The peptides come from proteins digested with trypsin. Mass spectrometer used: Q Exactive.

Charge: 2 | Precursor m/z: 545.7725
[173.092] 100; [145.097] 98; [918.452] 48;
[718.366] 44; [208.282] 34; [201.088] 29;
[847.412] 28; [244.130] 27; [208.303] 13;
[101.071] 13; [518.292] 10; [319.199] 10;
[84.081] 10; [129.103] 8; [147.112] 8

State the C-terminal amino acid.
That is lysine (K).

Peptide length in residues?
A total of 11 residues.

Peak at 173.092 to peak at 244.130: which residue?
Measured gap 71.038 versus residue mass 71.037: a match to alanine (A).

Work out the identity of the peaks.
173.092 -> b2 | 145.097 -> a2 | 918.452 -> y9 | 718.366 -> y7 | 201.088 -> AE internal | 847.412 -> y8 | 244.130 -> b3 | 101.071 -> immonium Q | 518.292 -> y5 | 319.199 -> y3 | 84.081 -> immonium K-NH3 | 129.103 -> y1-H2O | 147.112 -> y1

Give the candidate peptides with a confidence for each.
TAAEAEAQATK, 99%

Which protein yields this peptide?
Band 7 domain-containing protein (RAM_11790, A0A9R0NUF7), residues 341 to 351.

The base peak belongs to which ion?
m/z 173.092 = b2; the first 2 residues (TA), charge 1+.

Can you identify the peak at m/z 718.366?
Ion y7 is the peak at m/z 718.366: the last 7 residues (AEAQATK), charge 1+.